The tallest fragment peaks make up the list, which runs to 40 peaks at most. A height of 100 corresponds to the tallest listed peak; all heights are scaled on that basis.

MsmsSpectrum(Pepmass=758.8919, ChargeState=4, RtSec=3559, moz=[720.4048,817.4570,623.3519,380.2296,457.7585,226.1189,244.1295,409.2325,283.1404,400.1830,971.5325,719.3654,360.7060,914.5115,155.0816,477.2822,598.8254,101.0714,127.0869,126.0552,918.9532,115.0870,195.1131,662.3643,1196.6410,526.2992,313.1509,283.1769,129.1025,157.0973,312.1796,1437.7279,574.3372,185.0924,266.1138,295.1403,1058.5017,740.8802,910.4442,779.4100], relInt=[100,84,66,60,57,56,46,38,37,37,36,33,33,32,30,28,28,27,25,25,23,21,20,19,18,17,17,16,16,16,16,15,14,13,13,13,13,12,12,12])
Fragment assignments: 101.0714: imm(Q), 127.0869: internal PG-CO, 155.0816: internal PG, 157.0973: a2, 185.0924: b2, 195.1131: internal PP, 226.1189: y2-H2O, 244.1295: y2, 283.1404: internal PQG, 283.1769: internal PGK, 295.1403: b3-H2O, 312.1796: y6++, 313.1509: b3, 360.7060: y7++, 380.2296: internal PPGK, 400.1830: b4, 409.2325: y8++, 457.7585: y9++, 477.2822: internal PPGKP, 526.2992: y5, 574.3372: internal PPPPGK, 598.8254: y12++, 623.3519: y6, 720.4048: y7, 740.8802: b15++, 779.4100: b8, 817.4570: y8, 910.4442: b19-NH3++, 914.5115: y9, 918.9532: b19++, 971.5325: y10, 1196.6410: y12
Proposed sequence: SPQSPPGKPQGPPPQGGNQPQGPPPPPGKPQ (0.90)
Molecular formula: C134H206N40O41
Precursor mass error: +4.0 ppm
Explained intensity: 87%
Cleavages seen: 13 of 30
Protein match: Basic salivary proline-rich protein 1 (PRB1, P04280)
Species: Homo sapiens
Neutral mass: 3031.538 Da

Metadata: Source species: Homo sapiens. The sample: material: stimulated saliva; extract: LysC and trypsin digest; method: nano-LC C18 reversed phase, Q Exactive HF, top12 DDA HCD. Fragmentation: HCD.